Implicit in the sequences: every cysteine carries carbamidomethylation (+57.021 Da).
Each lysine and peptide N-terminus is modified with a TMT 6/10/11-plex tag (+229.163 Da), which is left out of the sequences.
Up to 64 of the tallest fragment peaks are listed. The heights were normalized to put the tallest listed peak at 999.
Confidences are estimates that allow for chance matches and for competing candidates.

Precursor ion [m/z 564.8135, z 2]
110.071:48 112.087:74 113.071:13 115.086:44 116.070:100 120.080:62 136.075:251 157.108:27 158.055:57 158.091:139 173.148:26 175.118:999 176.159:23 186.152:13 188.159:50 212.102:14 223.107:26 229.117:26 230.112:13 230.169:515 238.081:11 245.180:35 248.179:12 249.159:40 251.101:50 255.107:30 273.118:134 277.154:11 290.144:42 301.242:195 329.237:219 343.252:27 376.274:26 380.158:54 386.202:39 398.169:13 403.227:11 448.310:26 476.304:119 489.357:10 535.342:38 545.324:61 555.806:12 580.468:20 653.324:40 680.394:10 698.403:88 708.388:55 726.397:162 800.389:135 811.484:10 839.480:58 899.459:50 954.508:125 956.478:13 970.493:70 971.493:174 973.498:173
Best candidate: VFSYLDR
Confidence: very high, 99%
Mods: only the fixed ones; Elemental formula: C50[13C]4H82N11[15N]O14; Calculated mass: 1127.6178 Da; Precursor error: -4.7 ppm; Share of listed intensity explained: 78%; Bonds covered: 5 of 6; Source protein: Antigen peptide transporter 2 (Tap2, P36371); Position in protein: 442-448; Observed mass: 1127.612 Da
Assignments: [(175.118, "y1 +R"), (290.144, "y2 +D"), (403.227, "y3 +L"), (653.324, "y5 +SY"), (800.389, "y6 +F"), (329.237, "b1 +V"), (476.304, "b2 +F"), (726.397, "b4 +SY"), (839.480, "b5 +L"), (954.508, "b6 +D"), (157.108, "y1-H2O"), (158.091, "y1-NH3"), (273.118, "y2-NH3"), (386.202, "y3-NH3"), (545.324, "b3-H2O"), (708.388, "b4-H2O"), (301.242, "a1"), (448.310, "a2"), (535.342, "a3"), (698.403, "a4"), (811.484, "a5"), (555.806, "prec-H2O++"), (223.107, "internal SY-CO"), (229.117, "internal LD"), (249.159, "internal YL-CO"), (251.101, "internal SY"), (277.154, "internal YL"), (380.158, "internal FSY-H2O"), (398.169, "internal FSY"), (112.087, "imm R-NH3"), (120.080, "imm F"), (136.075, "imm Y"), (230.169, "cleaved tag")]

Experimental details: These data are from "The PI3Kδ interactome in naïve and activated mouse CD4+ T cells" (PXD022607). Species of origin: Mus musculus. Sample conditions: material: CD4+ T cell blasts; extract: streptavidin affinity purification; mixed: p110δ-AviTag vs control pull-down, unstimulated vs TCR-stimulated. The proteins were cleaved with trypsin. Run on Q Exactive Plus, fragmented with HCD.